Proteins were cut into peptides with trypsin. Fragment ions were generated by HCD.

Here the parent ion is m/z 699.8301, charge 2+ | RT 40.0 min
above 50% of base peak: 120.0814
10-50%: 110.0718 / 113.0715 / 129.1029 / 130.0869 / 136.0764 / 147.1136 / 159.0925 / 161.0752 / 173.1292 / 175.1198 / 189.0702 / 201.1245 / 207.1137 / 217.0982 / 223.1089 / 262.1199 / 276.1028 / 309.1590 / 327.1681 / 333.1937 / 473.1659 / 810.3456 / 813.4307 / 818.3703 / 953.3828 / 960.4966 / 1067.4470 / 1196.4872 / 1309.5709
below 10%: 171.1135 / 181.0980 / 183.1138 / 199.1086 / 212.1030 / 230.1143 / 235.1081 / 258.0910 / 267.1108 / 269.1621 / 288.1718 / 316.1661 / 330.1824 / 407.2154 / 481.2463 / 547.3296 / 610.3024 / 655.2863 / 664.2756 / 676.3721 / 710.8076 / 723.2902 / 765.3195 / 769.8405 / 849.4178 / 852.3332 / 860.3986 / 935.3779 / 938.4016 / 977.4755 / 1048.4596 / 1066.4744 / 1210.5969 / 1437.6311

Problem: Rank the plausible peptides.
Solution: GMSYFHETIWK (0.99)

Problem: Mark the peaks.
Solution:
  147.1136 y1
  333.1937 y2
  547.3296 y4
  676.3721 y5
  813.4307 y6
  407.2154 y6++
  960.4966 y7
  1210.5969 y9
  189.0702 b2
  276.1028 b3
  723.2902 b6
  852.3332 b7
  953.3828 b8
  1066.4744 b9
  129.1029 y1-H2O
  130.0869 y1-NH3
  316.1661 y2-NH3
  258.0910 b3-H2O
  935.3779 b8-H2O
  1048.4596 b9-H2O
  161.0752 a2
  267.1108 int(HE)
  481.2463 int(HETI)
  110.0718 imm(H)
  120.0814 imm(F)
  136.0764 imm(Y)
  159.0925 imm(W)

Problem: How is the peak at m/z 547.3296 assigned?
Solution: What appears at m/z 547.3296 is y4, namely the last 4 residues (TIWK), charge 1+.

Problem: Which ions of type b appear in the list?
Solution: b2, b3, b6, b7, b8 and b9.